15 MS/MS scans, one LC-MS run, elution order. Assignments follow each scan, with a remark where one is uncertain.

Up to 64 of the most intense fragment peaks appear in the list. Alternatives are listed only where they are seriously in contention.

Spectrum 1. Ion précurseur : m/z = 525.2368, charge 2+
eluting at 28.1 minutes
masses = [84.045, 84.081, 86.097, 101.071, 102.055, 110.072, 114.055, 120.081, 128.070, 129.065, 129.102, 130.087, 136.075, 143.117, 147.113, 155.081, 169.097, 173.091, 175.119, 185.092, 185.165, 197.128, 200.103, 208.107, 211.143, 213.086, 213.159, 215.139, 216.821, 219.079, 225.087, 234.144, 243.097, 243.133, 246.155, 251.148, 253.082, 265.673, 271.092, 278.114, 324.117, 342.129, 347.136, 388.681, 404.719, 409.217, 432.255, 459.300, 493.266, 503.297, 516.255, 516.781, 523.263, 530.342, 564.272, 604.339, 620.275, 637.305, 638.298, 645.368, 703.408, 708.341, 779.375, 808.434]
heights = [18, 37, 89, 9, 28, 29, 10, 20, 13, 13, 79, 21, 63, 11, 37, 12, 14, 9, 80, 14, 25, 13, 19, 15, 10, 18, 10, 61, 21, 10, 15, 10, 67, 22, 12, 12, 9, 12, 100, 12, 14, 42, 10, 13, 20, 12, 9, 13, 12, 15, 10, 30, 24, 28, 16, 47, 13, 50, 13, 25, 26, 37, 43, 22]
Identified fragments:
175.119: y1
246.155: y2
409.217: y3
523.263: y4
637.305: y5
708.341: y6
779.375: y7
271.092: b2
342.129: b3
620.275: y5-NH3
253.082: b2-H2O
324.117: b3-H2O
128.070: a1
243.097: a2
84.045: imm E-H2O
102.055: imm E
136.075: imm Y
Candidate sequences:
  [+26.0157]-EDAANNYAR | fairly confident

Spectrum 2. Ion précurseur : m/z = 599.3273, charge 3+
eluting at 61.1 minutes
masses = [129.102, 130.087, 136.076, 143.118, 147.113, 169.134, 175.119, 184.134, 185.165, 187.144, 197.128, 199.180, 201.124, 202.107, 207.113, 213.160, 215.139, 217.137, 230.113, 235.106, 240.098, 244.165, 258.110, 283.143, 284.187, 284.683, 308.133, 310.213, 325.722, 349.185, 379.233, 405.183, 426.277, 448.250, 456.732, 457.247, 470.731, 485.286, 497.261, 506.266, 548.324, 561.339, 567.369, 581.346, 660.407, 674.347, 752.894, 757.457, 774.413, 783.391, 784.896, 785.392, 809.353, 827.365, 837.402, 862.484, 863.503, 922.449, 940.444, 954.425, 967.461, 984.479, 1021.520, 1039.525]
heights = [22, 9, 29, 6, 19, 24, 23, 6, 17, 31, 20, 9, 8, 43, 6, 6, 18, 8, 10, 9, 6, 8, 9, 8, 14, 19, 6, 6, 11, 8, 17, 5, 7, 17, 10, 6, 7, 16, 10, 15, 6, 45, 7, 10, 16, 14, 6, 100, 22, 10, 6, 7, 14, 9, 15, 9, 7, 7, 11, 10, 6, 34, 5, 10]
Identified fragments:
175.119: y1
349.185: y3
448.250: y4
561.339: y5
660.407: y6
757.457: y7
379.233: y7 2+
308.133: b3
827.365: b7
940.444: b8
470.731: b8 2+
1039.525: b9
809.353: b7-H2O
405.183: b7-H2O 2+
922.449: b8-H2O
1021.520: b9-H2O
310.213: internal-IVP
Candidate sequences:
  [+42.0106]-AGHFDKEIVPVLVSSR | leaning

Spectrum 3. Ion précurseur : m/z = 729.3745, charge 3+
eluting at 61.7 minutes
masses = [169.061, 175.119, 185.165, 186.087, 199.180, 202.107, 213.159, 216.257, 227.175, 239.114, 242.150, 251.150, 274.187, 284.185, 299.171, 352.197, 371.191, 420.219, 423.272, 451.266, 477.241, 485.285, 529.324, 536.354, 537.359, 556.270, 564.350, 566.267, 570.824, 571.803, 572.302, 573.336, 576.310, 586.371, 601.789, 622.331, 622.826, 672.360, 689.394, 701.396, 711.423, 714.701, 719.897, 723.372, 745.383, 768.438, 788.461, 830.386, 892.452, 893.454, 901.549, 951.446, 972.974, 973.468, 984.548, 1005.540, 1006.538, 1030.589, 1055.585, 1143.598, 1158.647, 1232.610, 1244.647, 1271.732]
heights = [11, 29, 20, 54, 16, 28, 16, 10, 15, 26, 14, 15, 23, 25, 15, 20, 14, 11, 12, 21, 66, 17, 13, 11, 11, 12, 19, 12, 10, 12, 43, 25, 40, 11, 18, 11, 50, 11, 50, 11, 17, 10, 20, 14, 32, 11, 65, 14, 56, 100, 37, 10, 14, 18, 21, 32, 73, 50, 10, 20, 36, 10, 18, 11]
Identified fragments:
175.119: y1
586.371: y5
701.396: y6
984.548: y9
1055.585: y10
830.386: y15 2+
972.974: y18 2+
566.267: b10 2+
601.789: b11 2+
723.372: p-H2O 3+
973.468: y18 2+ isotope
Candidate sequences:
  KILATPPQEDAPSVDIANIR with a calcium ion in place of two protons (+37.947 Da) (unlocalised) | tentative

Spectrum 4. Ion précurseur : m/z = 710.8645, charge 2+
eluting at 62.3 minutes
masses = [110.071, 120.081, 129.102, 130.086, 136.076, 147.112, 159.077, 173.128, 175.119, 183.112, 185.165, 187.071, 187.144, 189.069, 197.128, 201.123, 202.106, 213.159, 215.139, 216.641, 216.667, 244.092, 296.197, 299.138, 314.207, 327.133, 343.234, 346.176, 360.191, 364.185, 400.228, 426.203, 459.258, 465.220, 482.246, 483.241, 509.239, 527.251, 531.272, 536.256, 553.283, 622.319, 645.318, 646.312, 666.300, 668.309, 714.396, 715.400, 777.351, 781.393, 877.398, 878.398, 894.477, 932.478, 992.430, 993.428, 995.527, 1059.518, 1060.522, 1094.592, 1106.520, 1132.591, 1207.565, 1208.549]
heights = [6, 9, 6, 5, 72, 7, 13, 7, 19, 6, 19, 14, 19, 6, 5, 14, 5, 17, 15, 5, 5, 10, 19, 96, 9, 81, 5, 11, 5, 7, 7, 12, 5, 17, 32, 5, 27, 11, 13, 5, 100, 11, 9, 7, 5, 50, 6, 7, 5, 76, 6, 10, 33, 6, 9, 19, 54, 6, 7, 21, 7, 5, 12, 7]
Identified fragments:
175.119: y1
482.246: y4
553.283: y5
668.309: y6
781.393: y7
894.477: y8
995.527: y9
1094.592: y10
327.133: b2
426.203: b3
527.251: b4
465.220: y4-NH3
536.256: y5-NH3
509.239: b4-H2O
622.319: b5-H2O
299.138: a2
159.077: internal-DA-CO
173.128: internal-VT-CO
183.112: internal-VT-H2O
187.071: internal-DA
187.144: internal-TI-CO
197.128: internal-TI-H2O
201.123: internal-VT
215.139: internal-TI
296.197: internal-VTI-H2O
314.207: internal-VTI
346.176: internal-YVT-H2O
364.185: internal-YVT
110.071: imm H
136.076: imm Y
Candidate sequences:
  YYVTIIDAP[+15.9949]GHR | tentative
  YYVTIIDAPGH[+15.9949]R | doubtful
Positional isomers that this scan does not fully resolve.

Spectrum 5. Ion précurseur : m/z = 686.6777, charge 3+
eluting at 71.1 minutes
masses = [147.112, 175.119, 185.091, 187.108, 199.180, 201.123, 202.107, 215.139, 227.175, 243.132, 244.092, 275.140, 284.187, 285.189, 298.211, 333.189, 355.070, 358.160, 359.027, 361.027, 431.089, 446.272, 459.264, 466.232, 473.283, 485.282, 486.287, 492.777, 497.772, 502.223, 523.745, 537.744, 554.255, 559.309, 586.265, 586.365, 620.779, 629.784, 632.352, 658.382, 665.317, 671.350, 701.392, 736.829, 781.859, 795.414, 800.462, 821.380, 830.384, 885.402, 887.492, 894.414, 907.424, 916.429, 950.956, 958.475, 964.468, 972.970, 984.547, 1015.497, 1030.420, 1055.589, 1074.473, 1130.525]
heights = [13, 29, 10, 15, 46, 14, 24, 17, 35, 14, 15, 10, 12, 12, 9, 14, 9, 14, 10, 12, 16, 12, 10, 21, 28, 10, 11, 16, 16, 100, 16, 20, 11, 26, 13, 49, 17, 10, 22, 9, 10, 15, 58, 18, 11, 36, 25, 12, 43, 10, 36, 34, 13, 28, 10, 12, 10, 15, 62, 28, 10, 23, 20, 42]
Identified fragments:
175.119: y1
473.283: y4
586.365: y5
701.392: y6
800.462: y7
887.492: y8
984.547: y9
492.777: y9 2+
1055.589: y10
781.859: y14 2+
830.384: y15 2+
916.429: y17 2+
972.970: y18 2+
227.175: b2
298.211: b3
1074.473: b10
821.380: y15-H2O 2+
907.424: y17-H2O 2+
199.180: a2
185.091: internal-PS
187.108: internal-SV
Candidate sequences:
  ILATPPQEDAPSVDIANIR, carrying a calcium ion in place of two protons (+37.947 Da) at an undetermined site | fairly confident

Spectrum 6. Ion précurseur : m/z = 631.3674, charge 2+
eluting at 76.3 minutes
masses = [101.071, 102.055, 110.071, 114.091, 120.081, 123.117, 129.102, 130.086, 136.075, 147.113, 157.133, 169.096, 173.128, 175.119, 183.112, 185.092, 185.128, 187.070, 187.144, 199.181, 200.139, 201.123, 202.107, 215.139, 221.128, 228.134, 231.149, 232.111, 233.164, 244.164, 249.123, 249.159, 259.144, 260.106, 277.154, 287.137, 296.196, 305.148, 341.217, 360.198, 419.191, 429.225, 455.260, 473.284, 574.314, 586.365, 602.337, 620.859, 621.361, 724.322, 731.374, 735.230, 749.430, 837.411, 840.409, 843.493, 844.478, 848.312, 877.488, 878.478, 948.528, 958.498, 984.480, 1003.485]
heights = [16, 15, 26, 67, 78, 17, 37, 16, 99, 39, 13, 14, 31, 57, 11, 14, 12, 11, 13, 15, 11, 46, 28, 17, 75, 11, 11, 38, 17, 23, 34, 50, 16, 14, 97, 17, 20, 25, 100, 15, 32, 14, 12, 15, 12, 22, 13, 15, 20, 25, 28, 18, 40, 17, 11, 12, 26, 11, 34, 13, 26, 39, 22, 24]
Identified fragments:
175.119: y1
360.198: y3
473.284: y4
586.365: y5
749.430: y6
877.488: y7
948.528: y8
201.123: b2
183.112: b2-H2O
296.196: b3-H2O
173.128: a2
341.217: internal-LIN
101.071: imm Q
136.075: imm Y
Candidate sequences:
  ISLAQYLINAR | confident
Cleavage: one end was not made by the enzyme

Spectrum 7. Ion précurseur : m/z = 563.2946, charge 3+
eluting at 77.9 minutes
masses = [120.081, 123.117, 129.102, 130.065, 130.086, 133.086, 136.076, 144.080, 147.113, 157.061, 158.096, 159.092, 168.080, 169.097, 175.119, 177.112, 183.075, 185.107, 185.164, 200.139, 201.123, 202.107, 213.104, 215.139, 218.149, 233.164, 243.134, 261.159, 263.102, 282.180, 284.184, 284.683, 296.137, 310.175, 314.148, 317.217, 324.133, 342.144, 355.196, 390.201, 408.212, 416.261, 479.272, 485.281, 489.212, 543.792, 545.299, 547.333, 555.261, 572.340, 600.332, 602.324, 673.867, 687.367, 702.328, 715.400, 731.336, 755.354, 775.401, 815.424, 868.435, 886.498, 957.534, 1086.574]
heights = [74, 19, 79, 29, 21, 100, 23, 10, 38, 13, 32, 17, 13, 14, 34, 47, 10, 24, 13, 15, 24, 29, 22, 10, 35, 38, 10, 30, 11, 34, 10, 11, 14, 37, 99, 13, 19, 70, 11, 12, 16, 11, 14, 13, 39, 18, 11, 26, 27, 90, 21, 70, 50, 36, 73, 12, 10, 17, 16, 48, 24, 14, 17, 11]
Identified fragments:
147.113: y1
218.149: y2
317.217: y3
572.340: y6
687.367: y7
886.498: y9
957.534: y10
479.272: y10 2+
1086.574: y11
543.792: y11 2+
600.332: y12 2+
673.867: y13 2+
342.144: b2
489.212: b3
731.336: b5
129.102: y1-H2O
130.086: y1-NH3
200.139: y2-H2O
201.123: y2-NH3
324.133: b2-H2O
314.148: a2
355.196: internal-PSAV
390.201: internal-FLE
120.081: imm F
159.092: imm W
Candidate sequences:
  [+26.0157]-EWFLEAAKDPSAVAK | fairly confident

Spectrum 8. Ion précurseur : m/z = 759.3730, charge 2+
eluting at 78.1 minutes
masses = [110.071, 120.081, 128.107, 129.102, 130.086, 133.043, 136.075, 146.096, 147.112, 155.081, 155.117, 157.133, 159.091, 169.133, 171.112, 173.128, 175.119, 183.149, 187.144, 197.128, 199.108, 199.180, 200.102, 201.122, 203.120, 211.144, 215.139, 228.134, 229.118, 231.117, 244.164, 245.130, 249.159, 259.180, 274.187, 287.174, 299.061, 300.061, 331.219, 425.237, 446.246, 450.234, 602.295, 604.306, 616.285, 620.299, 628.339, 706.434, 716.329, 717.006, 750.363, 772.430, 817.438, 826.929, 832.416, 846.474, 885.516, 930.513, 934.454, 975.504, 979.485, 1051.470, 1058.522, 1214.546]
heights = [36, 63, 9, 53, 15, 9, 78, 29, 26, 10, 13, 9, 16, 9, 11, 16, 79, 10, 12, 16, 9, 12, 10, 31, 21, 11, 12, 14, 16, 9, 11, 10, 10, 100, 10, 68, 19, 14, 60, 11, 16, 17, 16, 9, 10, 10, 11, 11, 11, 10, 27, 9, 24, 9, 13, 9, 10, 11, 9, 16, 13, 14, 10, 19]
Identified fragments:
175.119: y1
331.219: y2
446.246: y3
616.285: y10 2+
287.174: b2
450.234: b3
716.329: y6-NH3
1051.470: y9-NH3
1214.546: y10-NH3
620.299: b5-H2O
259.180: a2
750.363: p-H2O 2+
120.081: imm F
136.075: imm Y
Candidate sequences:
  [+26.0157]-LFYSTFATDDRR | doubtful

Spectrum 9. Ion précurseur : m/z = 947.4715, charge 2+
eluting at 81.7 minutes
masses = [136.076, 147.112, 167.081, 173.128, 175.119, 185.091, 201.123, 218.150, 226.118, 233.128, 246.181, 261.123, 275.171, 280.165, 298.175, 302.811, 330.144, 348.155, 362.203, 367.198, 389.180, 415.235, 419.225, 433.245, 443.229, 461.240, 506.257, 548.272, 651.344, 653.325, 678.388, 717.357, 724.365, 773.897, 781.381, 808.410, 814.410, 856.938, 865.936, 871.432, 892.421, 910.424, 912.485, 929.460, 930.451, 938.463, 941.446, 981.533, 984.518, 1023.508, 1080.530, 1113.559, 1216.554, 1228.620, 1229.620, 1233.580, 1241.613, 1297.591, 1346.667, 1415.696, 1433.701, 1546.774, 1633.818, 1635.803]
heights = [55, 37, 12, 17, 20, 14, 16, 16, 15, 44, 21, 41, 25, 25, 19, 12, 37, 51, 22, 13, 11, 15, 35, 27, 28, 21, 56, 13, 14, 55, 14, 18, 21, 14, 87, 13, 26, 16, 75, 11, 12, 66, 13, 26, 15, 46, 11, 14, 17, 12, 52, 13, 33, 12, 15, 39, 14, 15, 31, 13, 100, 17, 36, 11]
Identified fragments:
147.112: y1
218.150: y2
275.171: y3
362.203: y4
419.225: y5
506.257: y6
653.325: y7
724.365: y8
781.381: y9
910.424: y10
1023.508: y11
1080.530: y12
1233.580: y13
1346.667: y14
1433.701: y15
717.357: y15 2+
1546.774: y16
773.897: y16 2+
1633.818: y17
865.936: y18 2+
261.123: b2
348.155: b3
461.240: b4
548.272: b5
814.410: b7
871.432: b8
984.518: b9
1113.559: b10
1241.613: b12
201.123: y2-NH3
892.421: y10-H2O
1216.554: y13-NH3
1415.696: y15-H2O
808.410: y17-H2O 2+
856.938: y18-H2O 2+
330.144: b3-H2O
443.229: b4-H2O
233.128: a2
433.245: a4
938.463: p-H2O 2+
167.081: internal-PS-H2O
185.091: internal-PS
280.165: internal-PSL-H2O
298.175: internal-PSL
651.344: internal-PSLSLH[+15.9949]
136.076: imm Y
Candidate sequences:
  YPSLSLH[+15.9949]GIEGAFSGSGAK | fairly confident

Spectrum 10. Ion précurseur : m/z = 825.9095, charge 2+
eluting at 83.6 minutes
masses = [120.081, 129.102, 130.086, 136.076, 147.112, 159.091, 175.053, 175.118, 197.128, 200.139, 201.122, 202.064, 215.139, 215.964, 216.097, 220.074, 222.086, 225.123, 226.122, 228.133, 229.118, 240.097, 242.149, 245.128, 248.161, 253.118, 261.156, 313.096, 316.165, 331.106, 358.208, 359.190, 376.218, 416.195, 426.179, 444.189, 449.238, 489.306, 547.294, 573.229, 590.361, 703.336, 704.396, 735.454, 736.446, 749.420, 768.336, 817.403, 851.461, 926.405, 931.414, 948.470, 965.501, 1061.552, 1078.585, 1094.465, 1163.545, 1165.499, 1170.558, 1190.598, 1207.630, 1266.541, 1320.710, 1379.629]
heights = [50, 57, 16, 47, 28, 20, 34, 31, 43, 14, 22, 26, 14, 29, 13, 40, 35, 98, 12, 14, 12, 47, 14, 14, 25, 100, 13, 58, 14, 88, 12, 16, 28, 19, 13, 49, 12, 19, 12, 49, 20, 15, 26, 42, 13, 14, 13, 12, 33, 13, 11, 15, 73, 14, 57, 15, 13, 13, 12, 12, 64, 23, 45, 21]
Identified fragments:
147.112: y1
248.161: y2
376.218: y3
489.306: y4
704.396: y6
851.461: y7
965.501: y8
1078.585: y9
1207.630: y10
1320.710: y11
331.106: b2
444.189: b3
573.229: b4
129.102: y1-H2O
130.086: y1-NH3
358.208: y3-H2O
359.190: y3-NH3
948.470: y8-NH3
1061.552: y9-NH3
1190.598: y10-NH3
313.096: b2-H2O
426.179: b3-H2O
175.053: a1
416.195: a3
817.403: p-NH3 2+
197.128: internal-TL-H2O
200.139: internal-IN-CO
215.139: internal-TL
216.097: internal-NT
228.133: internal-IN
242.149: internal-QL
120.081: imm F
Candidate sequences:
  [+42.0106]-C[+57.0215]QLEINFNTLQTK | fairly confident

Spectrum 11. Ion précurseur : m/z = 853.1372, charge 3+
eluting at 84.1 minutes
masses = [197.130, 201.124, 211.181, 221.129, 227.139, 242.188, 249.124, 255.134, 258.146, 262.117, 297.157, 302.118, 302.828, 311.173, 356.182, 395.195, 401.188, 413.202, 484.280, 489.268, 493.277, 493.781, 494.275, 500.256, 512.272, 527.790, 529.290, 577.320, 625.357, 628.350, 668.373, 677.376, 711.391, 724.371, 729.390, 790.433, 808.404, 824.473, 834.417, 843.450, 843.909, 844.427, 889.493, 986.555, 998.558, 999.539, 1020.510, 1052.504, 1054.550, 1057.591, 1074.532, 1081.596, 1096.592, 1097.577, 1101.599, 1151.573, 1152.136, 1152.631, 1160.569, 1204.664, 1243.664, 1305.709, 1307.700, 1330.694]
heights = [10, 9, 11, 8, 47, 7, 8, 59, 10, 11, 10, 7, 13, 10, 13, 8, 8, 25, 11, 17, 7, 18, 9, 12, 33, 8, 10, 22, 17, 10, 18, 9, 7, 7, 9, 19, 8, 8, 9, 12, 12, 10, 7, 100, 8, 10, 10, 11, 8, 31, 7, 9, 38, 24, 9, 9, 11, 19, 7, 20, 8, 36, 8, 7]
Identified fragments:
577.320: y5
790.433: y7
889.493: y8
986.555: y9
493.781: y9 2+
1057.591: y10
1204.664: y11
1305.709: y12
1152.136: y22 2+
255.134: b2
356.182: b3
413.202: b4
512.272: b5
625.357: b6
1054.550: b10
527.790: b10 2+
677.376: b13 2+
395.195: b4-H2O
668.373: b13-H2O 2+
227.139: a2
484.280: a5
197.130: internal-PV
201.124: internal-VT
221.129: internal-TF-CO
242.188: internal-LK
249.124: internal-TF
258.146: internal-TGV
302.118: internal-PGM[+15.9949]
311.173: internal-PVN
401.188: internal-PGM[+15.9949]V
500.256: internal-PGM[+15.9949]VV
1152.631: y22 2+ isotope
Candidate sequences:
  [+26.0157]-VETGVLKPGM[+15.9949]VVTFAPVNVTTEVK | tentative
  [+26.0157]-VETGVLKP[+15.9949]GMVVTFAPVNVTTEVK | doubtful
Positional isomers that this scan does not fully resolve.

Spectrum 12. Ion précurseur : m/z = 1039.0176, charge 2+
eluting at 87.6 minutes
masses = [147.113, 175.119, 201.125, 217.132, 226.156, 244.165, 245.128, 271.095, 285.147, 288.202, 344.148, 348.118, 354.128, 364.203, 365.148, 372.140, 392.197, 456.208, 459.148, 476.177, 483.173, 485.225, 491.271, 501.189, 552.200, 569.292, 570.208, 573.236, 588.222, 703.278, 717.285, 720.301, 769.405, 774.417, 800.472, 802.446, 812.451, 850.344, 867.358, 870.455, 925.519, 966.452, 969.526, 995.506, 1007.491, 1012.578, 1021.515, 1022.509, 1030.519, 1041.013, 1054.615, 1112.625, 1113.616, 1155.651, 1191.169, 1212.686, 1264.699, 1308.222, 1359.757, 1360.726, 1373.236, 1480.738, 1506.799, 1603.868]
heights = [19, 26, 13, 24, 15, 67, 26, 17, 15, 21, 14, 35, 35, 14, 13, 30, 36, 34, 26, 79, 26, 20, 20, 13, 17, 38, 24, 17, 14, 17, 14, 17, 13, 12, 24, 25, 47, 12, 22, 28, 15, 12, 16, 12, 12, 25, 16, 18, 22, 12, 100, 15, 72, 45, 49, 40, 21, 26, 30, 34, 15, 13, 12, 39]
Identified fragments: none made
Candidate sequences: unknown

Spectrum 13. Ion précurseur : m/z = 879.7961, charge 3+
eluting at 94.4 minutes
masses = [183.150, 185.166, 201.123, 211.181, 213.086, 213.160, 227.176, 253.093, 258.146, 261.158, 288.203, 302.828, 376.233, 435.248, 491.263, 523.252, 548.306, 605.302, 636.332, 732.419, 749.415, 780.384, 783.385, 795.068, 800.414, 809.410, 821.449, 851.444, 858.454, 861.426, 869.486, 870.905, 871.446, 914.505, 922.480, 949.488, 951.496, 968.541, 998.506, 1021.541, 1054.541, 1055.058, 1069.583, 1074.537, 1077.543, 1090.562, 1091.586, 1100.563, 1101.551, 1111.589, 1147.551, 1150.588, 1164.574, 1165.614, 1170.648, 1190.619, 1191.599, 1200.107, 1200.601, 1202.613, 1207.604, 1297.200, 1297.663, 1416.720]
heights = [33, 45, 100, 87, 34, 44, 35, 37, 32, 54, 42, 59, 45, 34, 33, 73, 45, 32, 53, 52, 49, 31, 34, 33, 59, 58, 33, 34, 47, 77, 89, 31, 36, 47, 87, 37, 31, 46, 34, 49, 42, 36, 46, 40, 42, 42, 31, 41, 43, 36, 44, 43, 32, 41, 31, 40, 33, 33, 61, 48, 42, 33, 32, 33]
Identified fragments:
548.306: y5
732.419: y7
869.486: y8
435.248: y8 2+
968.541: y9
1069.583: y10
1170.648: y11
858.454: y16 2+
1200.107: y22 2+
376.233: b3
491.263: b4
605.302: b5
809.410: b7
922.480: b8
1021.541: b9
1150.588: b10
1207.604: b11
258.146: y2-NH3
800.414: y15-NH3 2+
1191.599: y22-NH3 2+
211.181: a2
1200.601: y22 2+ isotope
Candidate sequences:
  [+26.0157]-VIHDNFGIVEGLM[+15.9949]TTVHAITATQK | leaning

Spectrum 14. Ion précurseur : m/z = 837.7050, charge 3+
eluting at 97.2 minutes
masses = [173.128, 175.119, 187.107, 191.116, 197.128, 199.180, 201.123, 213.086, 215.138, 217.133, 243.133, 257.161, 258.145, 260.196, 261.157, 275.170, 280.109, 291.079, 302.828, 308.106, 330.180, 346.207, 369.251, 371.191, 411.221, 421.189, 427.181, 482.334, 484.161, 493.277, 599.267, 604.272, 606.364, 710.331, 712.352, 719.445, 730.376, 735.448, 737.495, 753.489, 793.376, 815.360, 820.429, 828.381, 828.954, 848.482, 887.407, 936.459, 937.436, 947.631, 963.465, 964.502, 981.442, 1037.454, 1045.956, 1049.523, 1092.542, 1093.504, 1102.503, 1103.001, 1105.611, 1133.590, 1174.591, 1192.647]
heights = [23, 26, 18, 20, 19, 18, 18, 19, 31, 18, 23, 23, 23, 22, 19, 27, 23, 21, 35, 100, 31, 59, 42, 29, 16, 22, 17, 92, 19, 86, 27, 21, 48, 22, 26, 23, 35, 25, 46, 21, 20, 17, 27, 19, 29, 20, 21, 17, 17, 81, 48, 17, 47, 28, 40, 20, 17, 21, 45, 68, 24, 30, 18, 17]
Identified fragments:
275.170: y2
346.207: y3
493.277: y4
606.364: y5
719.445: y6
848.482: y7
887.407: y16 2+
981.442: y18 2+
1045.956: y19 2+
1102.503: y20 2+
308.106: b2
421.189: b3
257.161: y2-H2O
258.145: y2-NH3
1037.454: y19-NH3 2+
1093.504: y20-H2O 2+
280.109: a2
1103.001: y20 2+ isotope
Candidate sequences:
  FC[+57.0215]LEGMEESGSEGLDELIFAQK + a sodium ion in place of a proton (+21.982 Da) (site open) | tentative

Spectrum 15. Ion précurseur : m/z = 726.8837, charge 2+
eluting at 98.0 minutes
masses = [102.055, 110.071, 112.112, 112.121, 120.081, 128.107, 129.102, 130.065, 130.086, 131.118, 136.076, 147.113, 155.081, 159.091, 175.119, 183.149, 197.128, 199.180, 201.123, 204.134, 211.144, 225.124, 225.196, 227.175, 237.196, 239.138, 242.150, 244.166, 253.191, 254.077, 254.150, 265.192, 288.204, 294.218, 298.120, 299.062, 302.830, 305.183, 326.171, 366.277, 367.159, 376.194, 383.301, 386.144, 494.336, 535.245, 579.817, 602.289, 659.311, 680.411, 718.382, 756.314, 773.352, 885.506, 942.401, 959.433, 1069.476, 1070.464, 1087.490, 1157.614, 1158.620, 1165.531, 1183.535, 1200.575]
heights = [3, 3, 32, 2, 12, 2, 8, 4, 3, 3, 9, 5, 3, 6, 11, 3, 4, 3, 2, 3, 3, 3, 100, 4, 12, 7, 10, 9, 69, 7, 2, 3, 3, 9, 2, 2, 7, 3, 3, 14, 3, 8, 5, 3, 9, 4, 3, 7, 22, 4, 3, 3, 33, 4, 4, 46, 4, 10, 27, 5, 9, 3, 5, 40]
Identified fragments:
175.119: y1
376.194: y3
602.289: y5
659.311: y6
773.352: y7
959.433: y8
1087.490: y9
1200.575: y10
253.191: b2
366.277: b3
494.336: b4
680.411: b5
942.401: y8-NH3
1069.476: y9-H2O
1070.464: y9-NH3
535.245: y9-H2O 2+
112.112: a1
225.196: a2
155.081: internal-GP
199.180: internal-II-CO
227.175: internal-II
242.150: internal-IQ
102.055: imm E
159.091: imm W
Candidate sequences:
  [+26.0157]-LIIQWNGPESNR | fairly confident

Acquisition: Sampled organism(s): Mus musculus. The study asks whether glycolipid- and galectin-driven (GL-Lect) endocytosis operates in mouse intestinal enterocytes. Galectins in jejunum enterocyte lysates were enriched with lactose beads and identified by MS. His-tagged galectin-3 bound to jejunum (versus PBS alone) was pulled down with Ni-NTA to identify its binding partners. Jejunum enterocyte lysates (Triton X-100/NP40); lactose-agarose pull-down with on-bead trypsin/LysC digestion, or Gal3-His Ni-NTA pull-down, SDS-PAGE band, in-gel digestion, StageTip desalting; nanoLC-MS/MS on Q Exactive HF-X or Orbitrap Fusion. Experimental condition: strain: C57BL/6; material: jejunum enterocytes. Cleaved with trypsin. Fragmentation was done with HCD.